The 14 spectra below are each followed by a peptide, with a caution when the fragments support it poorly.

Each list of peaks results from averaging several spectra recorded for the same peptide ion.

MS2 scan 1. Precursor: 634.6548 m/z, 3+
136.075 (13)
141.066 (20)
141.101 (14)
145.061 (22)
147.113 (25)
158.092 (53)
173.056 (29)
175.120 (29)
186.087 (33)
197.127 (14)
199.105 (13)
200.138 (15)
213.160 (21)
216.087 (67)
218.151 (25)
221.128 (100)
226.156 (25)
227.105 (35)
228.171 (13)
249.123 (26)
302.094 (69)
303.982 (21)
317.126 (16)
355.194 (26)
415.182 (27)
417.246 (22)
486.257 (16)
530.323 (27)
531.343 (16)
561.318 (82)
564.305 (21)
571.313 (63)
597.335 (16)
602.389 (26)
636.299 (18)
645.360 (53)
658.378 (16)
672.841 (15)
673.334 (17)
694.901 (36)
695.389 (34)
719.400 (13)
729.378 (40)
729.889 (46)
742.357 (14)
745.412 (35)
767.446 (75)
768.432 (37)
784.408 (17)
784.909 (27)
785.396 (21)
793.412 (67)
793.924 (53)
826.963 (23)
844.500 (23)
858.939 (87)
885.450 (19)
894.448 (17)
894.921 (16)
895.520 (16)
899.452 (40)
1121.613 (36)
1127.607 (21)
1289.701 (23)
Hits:
* NAMQINRDDVSQIIER (firm, 99%)
Peak annotations:
158.09 a2
175.12 y1
186.09 b2
317.13 b3
417.25 y3
530.32 y4
658.38 y5
672.84 y11²⁺
673.33 y11²⁺+i
729.38 y12²⁺
729.89 y12²⁺+i
745.41 y6
784.41 y13-H2O²⁺
784.91 y13-NH3²⁺
793.41 y13²⁺
793.92 y13²⁺+i
844.50 y7
858.94 y14²⁺
885.45 y15-H2O²⁺
894.45 y15²⁺

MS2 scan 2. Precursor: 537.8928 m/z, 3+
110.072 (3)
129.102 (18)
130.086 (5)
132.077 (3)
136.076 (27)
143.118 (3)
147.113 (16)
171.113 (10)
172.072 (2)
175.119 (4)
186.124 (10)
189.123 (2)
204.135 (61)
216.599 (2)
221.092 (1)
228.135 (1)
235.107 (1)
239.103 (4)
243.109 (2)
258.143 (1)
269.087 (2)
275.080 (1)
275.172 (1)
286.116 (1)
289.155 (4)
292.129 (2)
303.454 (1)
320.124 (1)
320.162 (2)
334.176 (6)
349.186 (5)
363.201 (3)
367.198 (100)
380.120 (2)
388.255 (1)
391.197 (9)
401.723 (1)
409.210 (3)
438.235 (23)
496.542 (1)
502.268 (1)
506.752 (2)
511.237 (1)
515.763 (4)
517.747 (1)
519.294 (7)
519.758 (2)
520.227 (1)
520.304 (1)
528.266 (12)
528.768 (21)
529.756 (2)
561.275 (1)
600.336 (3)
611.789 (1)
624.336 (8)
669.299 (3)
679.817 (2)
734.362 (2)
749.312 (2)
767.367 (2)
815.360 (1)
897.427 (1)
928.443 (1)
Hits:
* NC[Carbamidomethyl]DTSHYMENKGR (good, 90%)
Peak annotations:
110.07 imm(H)
136.08 imm(Y)
175.12 y1
275.08 b2
517.75 y8²⁺
561.28 y9²⁺
611.79 y10²⁺
669.30 y11²⁺
734.36 y6
749.31 y12²⁺
897.43 y7

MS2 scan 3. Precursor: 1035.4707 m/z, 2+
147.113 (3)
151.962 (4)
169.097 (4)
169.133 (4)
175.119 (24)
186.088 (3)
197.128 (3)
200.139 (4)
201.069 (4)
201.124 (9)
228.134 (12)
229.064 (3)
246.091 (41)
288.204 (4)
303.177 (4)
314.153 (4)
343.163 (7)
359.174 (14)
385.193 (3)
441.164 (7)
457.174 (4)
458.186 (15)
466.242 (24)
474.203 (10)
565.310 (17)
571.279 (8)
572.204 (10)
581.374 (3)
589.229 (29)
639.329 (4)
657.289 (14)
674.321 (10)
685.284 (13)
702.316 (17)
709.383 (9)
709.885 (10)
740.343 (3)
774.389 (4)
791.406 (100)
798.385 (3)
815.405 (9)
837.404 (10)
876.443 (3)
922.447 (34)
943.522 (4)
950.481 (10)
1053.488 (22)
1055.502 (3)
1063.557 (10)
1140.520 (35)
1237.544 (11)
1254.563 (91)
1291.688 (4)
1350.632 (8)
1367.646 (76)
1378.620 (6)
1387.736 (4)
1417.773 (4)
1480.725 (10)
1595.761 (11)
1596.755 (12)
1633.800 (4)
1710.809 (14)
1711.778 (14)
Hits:
* MNLDDIIN[Deamidated]SMMPEVYQR (good, 95%)
* MN[Deamidated]LDDIINSMMPEVYQR (speculative, 5%)
Peak annotations under the best match:
175.12 y1
200.14 internal-NL-CO
228.13 internal-NL
229.06 b2-NH3
246.09 b2
303.18 y2
343.16 internal-NLD
359.17 b3
457.17 b4-NH3
458.19 internal-NLDD
466.24 y3
474.20 b4
565.31 y4
572.20 b5-NH3
589.23 b5
674.32 a6
685.28 b6-NH3
702.32 b6
791.41 y6
815.41 b7
922.45 y7
1053.49 y8
1140.52 y9
1237.54 y10-H2O
1350.63 y11-H2O
1596.76 y13
1711.78 y14

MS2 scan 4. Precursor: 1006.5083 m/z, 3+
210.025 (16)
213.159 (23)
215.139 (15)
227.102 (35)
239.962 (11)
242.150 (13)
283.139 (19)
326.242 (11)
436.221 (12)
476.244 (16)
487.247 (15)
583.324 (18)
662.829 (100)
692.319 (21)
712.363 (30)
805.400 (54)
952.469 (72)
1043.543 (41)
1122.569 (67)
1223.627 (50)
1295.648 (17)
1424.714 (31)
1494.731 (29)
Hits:
* PAN[Deamidated]LKWDEVGVDVVAEATGLFLTDETAR (good, 90%)
Peak annotations:
215.14 internal-LT
476.24 y4
692.32 y6
712.36 y13²⁺
805.40 y7
952.47 y8
1122.57 y10
1223.63 y11
1424.71 b13
1494.73 y14

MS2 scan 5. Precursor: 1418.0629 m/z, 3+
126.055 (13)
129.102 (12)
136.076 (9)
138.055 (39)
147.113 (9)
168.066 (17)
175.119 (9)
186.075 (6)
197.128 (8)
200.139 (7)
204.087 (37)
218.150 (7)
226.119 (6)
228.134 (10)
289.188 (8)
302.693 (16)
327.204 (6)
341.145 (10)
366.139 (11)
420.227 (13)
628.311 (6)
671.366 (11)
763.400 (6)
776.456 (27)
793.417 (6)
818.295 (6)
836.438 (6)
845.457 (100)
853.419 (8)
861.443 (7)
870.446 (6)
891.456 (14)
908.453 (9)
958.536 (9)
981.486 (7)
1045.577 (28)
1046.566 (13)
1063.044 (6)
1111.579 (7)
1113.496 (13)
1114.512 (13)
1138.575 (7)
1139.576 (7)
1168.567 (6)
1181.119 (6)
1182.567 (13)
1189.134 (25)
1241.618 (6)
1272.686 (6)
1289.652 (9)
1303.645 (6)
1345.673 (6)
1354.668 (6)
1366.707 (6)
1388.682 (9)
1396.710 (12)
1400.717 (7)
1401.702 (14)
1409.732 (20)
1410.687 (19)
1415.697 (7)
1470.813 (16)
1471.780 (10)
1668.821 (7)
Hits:
* NLVNMQGLQLTGYP[Oxidation]ATGTPPTIQQGANPTNISIPNTLMAAK (tentative, 60%)
* NLVNM[Oxidation]QGLQLTGYPATGTPPTIQQGANPTNISIPNTLMAAK (speculative, 20%)
* something unlisted (speculative, 20%)
Peak annotations under the best match:
129.10 y1-H2O
136.08 imm(Y)
147.11 y1
200.14 a2
218.15 y2
228.13 b2
289.19 y3
327.20 b3
420.23 y4
628.31 internal-PNTLMA
845.46 y8
853.42 b8-NH3
870.45 b8
958.54 y9
981.49 b9-NH3
1045.58 y10
1046.57 y10+i
1111.58 b10
1189.13 y23²⁺
1272.69 y12
1345.67 y27-NH3²⁺
1401.70 y28-H2O²⁺
1415.70 b13-NH3
1470.81 y14

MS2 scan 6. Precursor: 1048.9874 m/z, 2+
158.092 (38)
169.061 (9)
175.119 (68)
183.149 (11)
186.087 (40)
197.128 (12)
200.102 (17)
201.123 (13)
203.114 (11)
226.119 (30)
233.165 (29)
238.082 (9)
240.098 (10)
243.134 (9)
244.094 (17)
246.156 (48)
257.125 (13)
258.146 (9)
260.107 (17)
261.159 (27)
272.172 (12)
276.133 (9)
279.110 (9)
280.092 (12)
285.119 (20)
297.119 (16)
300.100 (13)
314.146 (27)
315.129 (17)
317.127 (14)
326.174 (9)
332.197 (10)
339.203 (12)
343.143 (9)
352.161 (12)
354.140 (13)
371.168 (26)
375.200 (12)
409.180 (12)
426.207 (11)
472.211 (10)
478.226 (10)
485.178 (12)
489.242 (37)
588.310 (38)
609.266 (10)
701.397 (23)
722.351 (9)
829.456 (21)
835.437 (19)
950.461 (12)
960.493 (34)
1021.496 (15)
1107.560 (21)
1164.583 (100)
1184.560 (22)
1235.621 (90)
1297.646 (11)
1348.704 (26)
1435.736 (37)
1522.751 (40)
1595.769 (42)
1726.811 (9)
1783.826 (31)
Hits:
* NAQGMC[Carbamidomethyl]SLAGFMQIVNEAR (firm, 99%)
Peak annotations:
158.09 a2
169.06 b2-NH3
175.12 y1
186.09 b2
200.10 internal-AQ
201.12 internal-SL
244.09 internal-NE
246.16 y2
257.13 internal-AQG
260.11 internal-MQ
276.13 internal-AGF
297.12 b3-NH3
314.15 b3
315.13 internal-NEA
317.13 internal-QGM
354.14 b4-NH3
371.17 b4
375.20 y3
472.21 y4-NH3
485.18 b5-NH3
489.24 y4
588.31 y5
701.40 y6
829.46 y7
960.49 y8
1107.56 y9
1164.58 y10
1235.62 y11
1348.70 y12
1435.74 y13
1595.77 y14
1726.81 y15
1783.83 y16

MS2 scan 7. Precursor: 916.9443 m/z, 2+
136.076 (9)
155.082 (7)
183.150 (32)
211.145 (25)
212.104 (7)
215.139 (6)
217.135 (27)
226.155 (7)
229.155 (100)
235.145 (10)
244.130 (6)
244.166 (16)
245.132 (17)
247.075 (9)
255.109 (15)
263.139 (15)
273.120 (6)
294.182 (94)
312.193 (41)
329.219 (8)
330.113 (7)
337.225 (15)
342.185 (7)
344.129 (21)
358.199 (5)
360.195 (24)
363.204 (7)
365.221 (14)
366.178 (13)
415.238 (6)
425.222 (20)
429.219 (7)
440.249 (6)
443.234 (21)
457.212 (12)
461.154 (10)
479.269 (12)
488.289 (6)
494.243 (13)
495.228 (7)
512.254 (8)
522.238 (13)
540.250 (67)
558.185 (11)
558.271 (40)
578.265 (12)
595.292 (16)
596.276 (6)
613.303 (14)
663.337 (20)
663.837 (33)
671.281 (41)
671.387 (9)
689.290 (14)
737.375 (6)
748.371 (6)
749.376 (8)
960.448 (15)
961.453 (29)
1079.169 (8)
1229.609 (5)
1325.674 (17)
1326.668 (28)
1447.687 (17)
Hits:
* NGTLPVDEAWVDDFVR (tentative, 60%)
* something unlisted (tentative, 40%)
Peak annotations:
245.13 a3
255.11 b3-H2O
273.12 b3
495.23 y8-H2O²⁺
1447.69 y12

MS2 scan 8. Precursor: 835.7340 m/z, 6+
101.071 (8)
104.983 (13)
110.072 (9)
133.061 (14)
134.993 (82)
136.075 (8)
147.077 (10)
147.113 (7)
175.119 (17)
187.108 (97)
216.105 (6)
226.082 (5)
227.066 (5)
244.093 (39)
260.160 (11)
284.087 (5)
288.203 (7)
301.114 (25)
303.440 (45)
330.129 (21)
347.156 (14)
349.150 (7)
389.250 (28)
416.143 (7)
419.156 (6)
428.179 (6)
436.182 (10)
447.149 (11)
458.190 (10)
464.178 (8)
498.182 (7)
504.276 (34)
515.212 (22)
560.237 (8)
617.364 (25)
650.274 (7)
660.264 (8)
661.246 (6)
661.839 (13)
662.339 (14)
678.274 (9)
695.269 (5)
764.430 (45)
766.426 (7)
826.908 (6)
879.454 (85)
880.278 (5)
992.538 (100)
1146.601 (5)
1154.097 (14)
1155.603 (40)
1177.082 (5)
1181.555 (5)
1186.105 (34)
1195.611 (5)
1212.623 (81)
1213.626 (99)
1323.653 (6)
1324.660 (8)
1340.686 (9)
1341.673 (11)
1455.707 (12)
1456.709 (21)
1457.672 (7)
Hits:
* N[Deamidated]DLIEAVRAEN[Deamidated]PDIQQFEC[Carbamidomethyl]SVFN[Deamidated]GVYVTKDVDQGYLDFLDTLR (good, 90%)
Peak annotations:
101.07 imm(Q)
136.08 imm(Y)
175.12 y1
187.11 internal-SV
244.09 internal-DQ
288.20 y2
301.11 internal-DQG
330.13 internal-DVD
349.15 internal-QGY
389.25 y3
458.19 internal-DVDQ
464.18 internal-DQGY
504.28 y4
617.36 y5
661.84 y11-H2O²⁺
662.34 y11-NH3²⁺
764.43 y6
879.45 y7
992.54 y8
1155.60 y9
1195.61 y10-NH3
1212.62 y10
1213.63 y10+i
1323.65 y11-NH3
1324.66 y11-NH3+i
1340.69 y11
1341.67 y11+i
1455.71 y12

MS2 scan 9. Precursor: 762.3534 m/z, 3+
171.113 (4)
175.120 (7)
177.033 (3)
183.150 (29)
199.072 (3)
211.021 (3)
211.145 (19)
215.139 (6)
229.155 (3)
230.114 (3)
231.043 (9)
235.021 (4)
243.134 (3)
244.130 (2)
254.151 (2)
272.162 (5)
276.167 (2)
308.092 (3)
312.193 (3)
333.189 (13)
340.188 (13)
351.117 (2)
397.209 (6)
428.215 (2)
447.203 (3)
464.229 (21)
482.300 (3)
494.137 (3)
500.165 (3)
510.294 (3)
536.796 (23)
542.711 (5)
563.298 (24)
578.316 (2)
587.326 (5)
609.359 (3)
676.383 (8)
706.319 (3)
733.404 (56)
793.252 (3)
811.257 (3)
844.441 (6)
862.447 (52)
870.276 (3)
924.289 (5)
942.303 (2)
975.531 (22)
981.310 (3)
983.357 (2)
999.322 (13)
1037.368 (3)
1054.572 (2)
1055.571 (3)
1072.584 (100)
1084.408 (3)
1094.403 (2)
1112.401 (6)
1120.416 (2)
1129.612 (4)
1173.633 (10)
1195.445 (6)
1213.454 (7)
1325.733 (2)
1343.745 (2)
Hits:
* N[Deamidated]GTSIDTSM[Oxidation]GMTPLEGLVMGTR (good, 85%)
* N[Deamidated]GTSIDTSMGM[Oxidation]TPLEGLVMGTR (speculative, 15%)
Peak annotations under the best match:
171.11 internal-GL
175.12 y1
183.15 internal-PL-CO
211.15 internal-PL
215.14 internal-LE-CO
243.13 internal-LE
276.17 y2
312.19 internal-TPL
333.19 y3
340.19 internal-PLE
397.21 internal-PLEG
447.20 y4-NH3
464.23 y4
510.29 internal-PLEGL
536.80 y10²⁺
563.30 y5
578.32 y11-H2O²⁺
609.36 internal-PLEGLV
676.38 y6
733.40 y7
844.44 y8-H2O
862.45 y8
975.53 y9
1054.57 y10-H2O
1055.57 y10-H2O+i
1072.58 y10
1173.63 y11

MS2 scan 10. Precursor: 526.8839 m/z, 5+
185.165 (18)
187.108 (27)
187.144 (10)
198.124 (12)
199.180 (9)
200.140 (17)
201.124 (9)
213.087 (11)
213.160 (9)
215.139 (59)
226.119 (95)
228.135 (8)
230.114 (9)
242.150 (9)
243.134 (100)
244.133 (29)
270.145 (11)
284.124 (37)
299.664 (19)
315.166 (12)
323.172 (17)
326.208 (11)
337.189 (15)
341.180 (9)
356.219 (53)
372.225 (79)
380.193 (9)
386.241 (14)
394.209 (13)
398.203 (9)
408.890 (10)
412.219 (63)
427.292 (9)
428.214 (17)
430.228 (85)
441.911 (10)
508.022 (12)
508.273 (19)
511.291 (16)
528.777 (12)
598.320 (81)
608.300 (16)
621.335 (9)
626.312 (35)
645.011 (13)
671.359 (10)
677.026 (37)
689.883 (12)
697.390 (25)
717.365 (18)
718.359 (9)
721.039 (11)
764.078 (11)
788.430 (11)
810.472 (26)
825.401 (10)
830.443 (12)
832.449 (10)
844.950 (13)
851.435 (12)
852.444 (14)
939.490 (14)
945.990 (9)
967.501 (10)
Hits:
* PATAGMENRKPVVLQAHLDMVPQK (good, 90%)
Peak annotations:
242.15 a3
270.15 b3
323.17 y8³⁺
341.18 b4
372.23 y3
380.19 b5-H2O
398.20 b5
677.03 b19³⁺
689.88 y12²⁺
717.37 y6
718.36 y6+i
764.08 y20³⁺
788.43 b15-NH3²⁺
830.44 y7
832.45 b16²⁺
967.50 y8

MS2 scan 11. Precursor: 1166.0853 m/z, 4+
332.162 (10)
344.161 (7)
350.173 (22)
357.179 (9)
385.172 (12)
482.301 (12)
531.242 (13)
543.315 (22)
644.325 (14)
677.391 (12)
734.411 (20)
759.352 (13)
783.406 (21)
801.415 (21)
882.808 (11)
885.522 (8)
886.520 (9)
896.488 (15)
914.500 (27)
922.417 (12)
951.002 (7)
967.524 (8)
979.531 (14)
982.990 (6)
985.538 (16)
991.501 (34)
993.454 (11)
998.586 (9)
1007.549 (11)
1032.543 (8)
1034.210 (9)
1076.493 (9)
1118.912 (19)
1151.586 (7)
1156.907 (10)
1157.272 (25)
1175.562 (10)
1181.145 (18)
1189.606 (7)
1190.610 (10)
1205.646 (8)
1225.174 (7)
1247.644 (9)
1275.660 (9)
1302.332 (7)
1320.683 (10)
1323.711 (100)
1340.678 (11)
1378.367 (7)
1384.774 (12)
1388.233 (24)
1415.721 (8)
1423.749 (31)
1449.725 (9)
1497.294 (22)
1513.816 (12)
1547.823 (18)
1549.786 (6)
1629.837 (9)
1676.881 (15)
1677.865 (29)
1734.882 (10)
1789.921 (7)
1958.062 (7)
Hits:
* N[Deamidated]SSLQLDYATVNPYTFAEPTSPHIISAQEGRPIESLVMSAGLR (good, 90%)
Peak annotations:
357.18 internal-QLD
385.17 b4-H2O
531.24 b5
644.33 b6
734.41 y14-H2O²⁺
759.35 b7
882.81 y25³⁺
922.42 b8
951.00 y18²⁺
993.45 b9
1007.55 y19²⁺
1076.49 b10-H2O
1118.91 y31³⁺
1175.56 b11-H2O
1181.15 y22²⁺
1323.71 y25²⁺
1388.23 y26²⁺
1423.75 y27²⁺
1497.29 y28²⁺
1547.82 y29²⁺
1677.87 y31²⁺
1734.88 y32²⁺

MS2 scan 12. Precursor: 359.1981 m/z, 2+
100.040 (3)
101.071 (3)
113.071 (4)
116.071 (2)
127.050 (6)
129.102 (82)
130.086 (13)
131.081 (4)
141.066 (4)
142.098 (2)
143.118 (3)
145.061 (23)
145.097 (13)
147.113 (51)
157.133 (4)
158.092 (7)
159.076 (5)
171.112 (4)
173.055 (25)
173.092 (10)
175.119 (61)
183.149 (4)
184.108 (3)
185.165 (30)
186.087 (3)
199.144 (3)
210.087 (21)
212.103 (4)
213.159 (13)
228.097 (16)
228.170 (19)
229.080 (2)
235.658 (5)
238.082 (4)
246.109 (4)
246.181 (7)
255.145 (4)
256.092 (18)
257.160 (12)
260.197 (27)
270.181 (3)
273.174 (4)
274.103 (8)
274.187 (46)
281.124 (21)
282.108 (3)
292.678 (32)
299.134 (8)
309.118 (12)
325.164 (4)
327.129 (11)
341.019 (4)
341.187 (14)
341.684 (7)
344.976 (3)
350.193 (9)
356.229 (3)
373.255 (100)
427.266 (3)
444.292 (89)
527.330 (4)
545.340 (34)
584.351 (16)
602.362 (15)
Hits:
* N[Deamidated]GTAVVR (firm, 99%)
Peak annotations:
131.08 internal-GT-CO
141.07 internal-GT-H2O
143.12 internal-AV-CO
145.06 a2
145.10 internal-TA-CO
158.09 y1-NH3
159.08 internal-GT
171.11 internal-AV
173.06 b2
173.09 internal-TA
175.12 y1
199.14 internal-VV
246.11 a3
256.09 b3-H2O
257.16 y2-NH3
270.18 internal-AVV
273.17 y5²⁺
274.10 b3
274.19 y2
292.68 y6-H2O²⁺
327.13 b4-H2O
350.19 precursor-H2O²⁺
356.23 y3-NH3
373.26 y3
427.27 y4-NH3
444.29 y4
527.33 y5-H2O
545.34 y5
584.35 y6-H2O
602.36 y6

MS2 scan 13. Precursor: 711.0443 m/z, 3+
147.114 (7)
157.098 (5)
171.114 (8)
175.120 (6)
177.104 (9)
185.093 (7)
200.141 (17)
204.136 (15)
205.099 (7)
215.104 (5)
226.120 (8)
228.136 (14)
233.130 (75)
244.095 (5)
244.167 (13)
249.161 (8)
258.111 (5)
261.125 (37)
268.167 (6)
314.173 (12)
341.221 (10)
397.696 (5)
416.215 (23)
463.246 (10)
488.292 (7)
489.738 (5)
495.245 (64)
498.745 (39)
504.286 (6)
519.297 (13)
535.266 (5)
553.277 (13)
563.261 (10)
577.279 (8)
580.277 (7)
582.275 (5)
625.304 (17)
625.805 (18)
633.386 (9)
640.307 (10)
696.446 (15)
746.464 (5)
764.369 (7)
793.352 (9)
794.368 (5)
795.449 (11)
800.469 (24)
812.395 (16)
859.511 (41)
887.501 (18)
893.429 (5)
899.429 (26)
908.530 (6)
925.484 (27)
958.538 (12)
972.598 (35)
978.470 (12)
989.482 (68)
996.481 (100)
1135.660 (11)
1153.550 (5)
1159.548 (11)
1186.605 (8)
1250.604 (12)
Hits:
* NLLKGGIYLYPSTASHPDGK (firm, 99%)
Peak annotations:
147.11 y1
157.10 internal-PS-CO
171.11 internal-GI
185.09 internal-PS
200.14 a2
204.14 y2
228.14 b2
233.13 internal-YP-CO
261.13 internal-YP
341.22 b3
397.70 y8-H2O²⁺
416.22 y4
489.74 y10-H2O²⁺
498.75 y10²⁺
535.27 y5-H2O
553.28 y5
580.28 y11²⁺
640.31 y6
696.45 b7
812.40 y8
859.51 b8
899.43 y9
972.60 b9
978.47 y10-H2O
996.48 y10
1135.66 b10
1159.55 y11

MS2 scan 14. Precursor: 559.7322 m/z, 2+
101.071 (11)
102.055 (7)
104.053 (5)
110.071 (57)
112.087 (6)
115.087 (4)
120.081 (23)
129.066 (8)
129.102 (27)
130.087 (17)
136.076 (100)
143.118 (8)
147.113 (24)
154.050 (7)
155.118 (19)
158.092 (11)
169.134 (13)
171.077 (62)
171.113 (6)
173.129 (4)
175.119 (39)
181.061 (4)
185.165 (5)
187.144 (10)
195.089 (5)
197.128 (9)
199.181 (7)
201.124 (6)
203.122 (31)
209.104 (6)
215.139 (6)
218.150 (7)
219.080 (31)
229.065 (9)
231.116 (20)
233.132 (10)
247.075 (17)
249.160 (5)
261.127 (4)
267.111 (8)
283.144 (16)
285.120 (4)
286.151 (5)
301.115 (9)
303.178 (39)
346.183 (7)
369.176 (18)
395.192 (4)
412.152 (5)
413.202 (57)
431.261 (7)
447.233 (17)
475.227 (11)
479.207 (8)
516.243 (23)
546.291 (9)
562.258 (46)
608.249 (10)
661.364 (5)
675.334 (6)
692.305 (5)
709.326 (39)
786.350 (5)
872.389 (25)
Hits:
* N[Deamidated]MYFSGDGAR (firm, 99%)
Peak annotations:
104.05 imm(M)
112.09 imm(R-NH3)
120.08 imm(F)
136.08 imm(Y)
158.09 y1-NH3
175.12 y1
219.08 a2
229.07 b2-H2O
247.08 b2
286.15 y3-NH3
301.12 internal-GDGA
303.18 y3
475.23 y5
562.26 y6
692.31 y7-NH3
709.33 y7
872.39 y8

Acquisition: This one is from Escherichia coli. Fragmentation was done with HCD.